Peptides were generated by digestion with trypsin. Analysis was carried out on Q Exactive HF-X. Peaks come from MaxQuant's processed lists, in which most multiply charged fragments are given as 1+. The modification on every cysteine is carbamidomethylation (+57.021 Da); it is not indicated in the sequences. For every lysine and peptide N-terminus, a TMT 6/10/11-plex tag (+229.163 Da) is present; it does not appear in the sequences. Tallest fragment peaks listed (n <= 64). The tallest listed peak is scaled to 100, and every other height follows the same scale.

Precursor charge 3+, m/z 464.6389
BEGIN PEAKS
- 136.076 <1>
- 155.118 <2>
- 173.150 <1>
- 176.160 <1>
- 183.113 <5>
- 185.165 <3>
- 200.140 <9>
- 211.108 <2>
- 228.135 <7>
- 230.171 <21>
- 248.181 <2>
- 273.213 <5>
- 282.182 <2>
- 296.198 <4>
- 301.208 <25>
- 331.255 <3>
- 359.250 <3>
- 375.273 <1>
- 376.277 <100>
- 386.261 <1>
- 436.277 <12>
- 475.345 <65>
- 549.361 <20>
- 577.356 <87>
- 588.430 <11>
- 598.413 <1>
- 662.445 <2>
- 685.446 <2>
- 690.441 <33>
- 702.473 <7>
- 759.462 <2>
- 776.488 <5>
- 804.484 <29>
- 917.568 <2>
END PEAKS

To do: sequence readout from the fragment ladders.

In neutral form, the 3+ precursor at m/z 464.6389 has a mass of 1390.895 Da.

The y series goes from the C-terminus, and its starting value is water plus a proton (19.018):
y1 376.277: +357.259 = K(+229.16)
y2 475.345: +99.068 = V
y3 588.430: +113.085 = L/I
y4 702.473: +114.043 = N
The last y ion falls 689.43 short of MH+, which corresponds to a gap of unknown composition

b ladder, starting at 1.007 for a proton, read from the N-terminus:
b1 301.208: +300.201 = A with the terminal +229.16
b3 577.356: +276.148 = a mass that would fit L/I + Y
b4 690.441: +113.085 = L/I
b5 804.484: +114.043 = N
b6 917.568: +113.084 = L/I
What remains between the final b ion and the whole peptide (MH+, less water)? 456.32 = a mass that would fit K(+229.16) + V

So far the sequence reads A<276.148>LNLVK, with masses in place of the unread parts. L is written for L/I.

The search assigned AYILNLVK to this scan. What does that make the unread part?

YI accounts for the 276.148 gap (calc. 276.147).
Its calculated mass is 1390.895 Da, and the precursor gives 1390.895.

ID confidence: 0.99
Ions assigned:
m/z 376.277: y(1)
m/z 475.345: y(2)
m/z 588.430: y(3)
m/z 702.473: y(4)
m/z 301.208: b(1)
m/z 577.356: b(3)
m/z 690.441: b(4)
m/z 804.484: b(5)
m/z 917.568: b(6)
m/z 359.250: y(1)-NH3
m/z 685.446: y(4)-NH3
m/z 273.213: a(1)
m/z 436.277: a(2)
m/z 549.361: a(3)
m/z 662.445: a(4)
m/z 776.488: a(5)
m/z 200.140: internal LN-CO
m/z 228.135: internal LN
m/z 136.076: Y immonium
m/z 230.171: intact tag